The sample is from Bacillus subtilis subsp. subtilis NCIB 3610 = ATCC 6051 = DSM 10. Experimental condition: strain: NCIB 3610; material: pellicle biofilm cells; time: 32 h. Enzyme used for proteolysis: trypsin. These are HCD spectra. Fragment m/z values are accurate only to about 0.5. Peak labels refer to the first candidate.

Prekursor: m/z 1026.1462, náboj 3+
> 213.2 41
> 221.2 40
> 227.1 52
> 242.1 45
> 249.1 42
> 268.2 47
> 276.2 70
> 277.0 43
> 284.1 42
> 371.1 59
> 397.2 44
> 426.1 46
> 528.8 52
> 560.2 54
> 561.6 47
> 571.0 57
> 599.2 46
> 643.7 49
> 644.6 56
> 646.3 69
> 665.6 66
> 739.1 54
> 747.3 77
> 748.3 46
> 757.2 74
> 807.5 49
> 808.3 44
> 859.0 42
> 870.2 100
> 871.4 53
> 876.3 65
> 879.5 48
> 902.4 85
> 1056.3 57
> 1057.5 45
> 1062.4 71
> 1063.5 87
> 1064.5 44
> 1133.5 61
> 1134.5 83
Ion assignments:
- 284.1: y2 +HK
- 371.1: y3 +S
- 646.3: y5 +FQ
- 747.3: y6 +T
- 876.3: y7 +E
- 1062.4: y8 +W
- 1133.5: y9 +A
- 397.2: b4
- 757.2: b7 +C(cam)SL
- 870.2: b8 +L
- 1056.3: b10 +GE
- 528.8: b10++
- 748.3: y6 iso1
- 871.4: b8 iso1
- 1057.5: b10 iso1
Putative peptide: DSGHC(cam)SLLGETFQISDPVAWETFQSHK - confident, 99%
Modified residues: carbamidomethylation on C5; Elemental formula: C135H198N36O45S; Calculated monoisotopic mass: 3075.4032 Da; Precursor mass error: +4.4 ppm; Intensity explained: 41%; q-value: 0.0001; Source protein: Putative toxin YopC (yopC, O31935); Location: 370-396; Species: Bacillus subtilis; Observed mass: 3075.417 Da; Residues the ladder does not order: D1-H4, C5-L7, G9-E10, T11-V18, F23-Q24, H26-K27